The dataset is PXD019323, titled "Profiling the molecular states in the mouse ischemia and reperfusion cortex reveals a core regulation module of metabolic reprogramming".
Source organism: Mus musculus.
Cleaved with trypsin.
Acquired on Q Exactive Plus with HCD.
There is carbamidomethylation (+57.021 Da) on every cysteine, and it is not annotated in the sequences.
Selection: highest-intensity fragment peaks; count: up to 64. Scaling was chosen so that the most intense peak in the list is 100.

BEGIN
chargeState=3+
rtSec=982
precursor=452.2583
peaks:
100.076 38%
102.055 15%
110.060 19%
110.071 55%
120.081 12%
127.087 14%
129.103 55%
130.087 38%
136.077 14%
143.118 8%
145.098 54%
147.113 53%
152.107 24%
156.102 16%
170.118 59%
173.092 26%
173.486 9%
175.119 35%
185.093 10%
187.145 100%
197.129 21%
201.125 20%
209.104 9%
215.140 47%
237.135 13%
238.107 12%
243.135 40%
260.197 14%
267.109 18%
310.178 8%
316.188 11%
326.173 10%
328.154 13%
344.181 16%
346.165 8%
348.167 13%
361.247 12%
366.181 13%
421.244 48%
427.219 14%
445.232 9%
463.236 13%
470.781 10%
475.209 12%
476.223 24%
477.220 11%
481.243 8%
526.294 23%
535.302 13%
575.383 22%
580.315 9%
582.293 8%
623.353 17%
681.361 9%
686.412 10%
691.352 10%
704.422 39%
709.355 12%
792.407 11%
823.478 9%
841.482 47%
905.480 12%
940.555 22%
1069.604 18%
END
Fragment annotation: 147.113 [y1], 260.197 [y2], 361.247 [y3], 575.383 [y4], 704.422 [y5], 841.482 [y6], 421.244 [y6²⁺], 940.555 [y7], 470.781 [y7²⁺], 1069.604 [y8], 535.302 [y8²⁺], 173.092 [b2], 326.173 [b6²⁺], 129.103 [y1-H2O], 130.087 [y1-NH3], 686.412 [y5-H2O], 823.478 [y6-H2O], 526.294 [y8-H2O²⁺], 145.098 [a2], 344.181 [TIE internal], 348.167 [EVH-H2O internal], 366.181 [EVH internal], 427.219 [EK(hib)T-H2O internal], 445.232 [EK(hib)T internal], 481.243 [HEK(hib) internal], 580.315 [VHEK(hib) internal], 582.293 [HEK(hib)T internal], 102.055 [imm E], 110.071 [imm H]
Candidate sequences:
#1 ATIEVHEK(hib)TLK, probable
Molecular formula: C60H103N15O20
Calculated mass: 1353.7504 Da
Precursor error: +2.0 ppm
Share of listed intensity explained: 49%
Bonds covered: 9 of 10
From protein: Neural cell adhesion molecule L1-like protein (Chl1, P70232)
Protein positions: 286-296
Order not shown by the fragments: A1-T2